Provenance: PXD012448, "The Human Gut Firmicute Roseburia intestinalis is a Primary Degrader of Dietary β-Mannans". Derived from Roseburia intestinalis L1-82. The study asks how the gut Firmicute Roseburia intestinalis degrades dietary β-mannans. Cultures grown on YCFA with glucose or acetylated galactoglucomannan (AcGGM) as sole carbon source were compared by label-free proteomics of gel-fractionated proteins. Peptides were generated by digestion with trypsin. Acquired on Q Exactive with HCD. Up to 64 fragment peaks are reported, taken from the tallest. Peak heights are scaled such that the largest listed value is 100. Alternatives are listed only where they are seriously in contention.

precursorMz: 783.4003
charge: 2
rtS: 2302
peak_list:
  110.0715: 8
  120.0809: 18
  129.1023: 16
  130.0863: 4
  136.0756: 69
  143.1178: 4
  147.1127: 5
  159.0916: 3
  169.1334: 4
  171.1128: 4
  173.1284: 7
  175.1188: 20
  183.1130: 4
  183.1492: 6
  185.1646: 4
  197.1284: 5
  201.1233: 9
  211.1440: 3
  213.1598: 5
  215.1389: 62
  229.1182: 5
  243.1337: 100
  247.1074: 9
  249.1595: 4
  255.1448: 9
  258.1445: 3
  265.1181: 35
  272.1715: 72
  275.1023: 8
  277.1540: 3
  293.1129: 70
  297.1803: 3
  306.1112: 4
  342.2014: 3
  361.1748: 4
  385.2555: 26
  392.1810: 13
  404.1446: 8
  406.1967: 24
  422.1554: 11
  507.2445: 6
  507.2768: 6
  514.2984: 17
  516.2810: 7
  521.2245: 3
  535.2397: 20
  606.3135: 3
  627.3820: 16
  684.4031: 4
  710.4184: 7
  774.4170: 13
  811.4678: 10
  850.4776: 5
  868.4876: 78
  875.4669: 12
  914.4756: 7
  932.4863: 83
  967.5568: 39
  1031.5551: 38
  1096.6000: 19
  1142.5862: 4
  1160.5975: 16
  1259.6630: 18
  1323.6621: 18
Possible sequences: {"LEYEVGTM[+15.9949]IEIPR": "confident, 99%"}
PTMs: oxidation on M8; Chemical formula: C69H112N16O23S; Calculated monoisotopic mass: 1564.7807 Da; Backbone bonds with an ion: 11 of 12; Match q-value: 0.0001; Neutral mass: 1564.786 Da; Order not shown by the fragments: L1-E2
Assigned peaks:
  175.1188 y1
  272.1715 y2
  385.2555 y3
  514.2984 y4
  627.3820 y5
  774.4170 y6
  875.4669 y7
  932.4863 y8
  1031.5551 y9
  516.2810 y9++
  1160.5975 y10
  1323.6621 y11
  243.1337 b2
  406.1967 b3
  535.2397 b4
  255.1448 y2-NH3
  710.4184 y6-CH4SO
  811.4678 y7-CH4SO
  868.4876 y8-CH4SO
  914.4756 y8-H2O
  967.5568 y9-CH4SO
  507.2768 y9-H2O++
  1096.6000 y10-CH4SO
  1142.5862 y10-H2O
  1259.6630 y11-CH4SO
  215.1389 a2
  507.2445 a4
  183.1492 int. IP-CO
  201.1233 int. EV-CO
  211.1440 int. IP
  229.1182 int. EV
  258.1445 int. VGT
  265.1181 int. EY-CO
  275.1023 int. EY-H2O
  293.1129 int. EY
  306.1112 int. GTM[+15.9949]
  392.1810 int. YEV
  404.1446 int. EYE-H2O
  422.1554 int. EYE
  521.2245 int. EYEV
  136.0756 Imm-Y